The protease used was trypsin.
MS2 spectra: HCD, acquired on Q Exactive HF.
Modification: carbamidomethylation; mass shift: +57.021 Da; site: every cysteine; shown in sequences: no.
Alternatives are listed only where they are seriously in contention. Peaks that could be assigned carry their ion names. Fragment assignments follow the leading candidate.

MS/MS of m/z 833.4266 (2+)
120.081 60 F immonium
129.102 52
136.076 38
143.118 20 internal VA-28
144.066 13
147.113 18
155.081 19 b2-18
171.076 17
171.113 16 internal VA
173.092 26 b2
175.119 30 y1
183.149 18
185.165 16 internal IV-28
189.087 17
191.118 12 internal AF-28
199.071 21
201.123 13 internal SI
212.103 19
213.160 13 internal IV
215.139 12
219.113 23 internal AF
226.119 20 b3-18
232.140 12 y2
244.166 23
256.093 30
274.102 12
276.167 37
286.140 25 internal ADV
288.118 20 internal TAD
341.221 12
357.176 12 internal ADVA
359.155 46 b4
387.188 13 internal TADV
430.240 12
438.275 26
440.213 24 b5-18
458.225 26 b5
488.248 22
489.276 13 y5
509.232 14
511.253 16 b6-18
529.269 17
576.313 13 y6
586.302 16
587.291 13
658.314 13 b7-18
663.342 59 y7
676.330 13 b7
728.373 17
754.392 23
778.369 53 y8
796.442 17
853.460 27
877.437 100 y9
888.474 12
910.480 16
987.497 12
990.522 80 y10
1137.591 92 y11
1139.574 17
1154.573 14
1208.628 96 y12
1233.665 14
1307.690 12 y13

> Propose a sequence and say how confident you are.
ATADVAFIVDSSGSIGR - 99%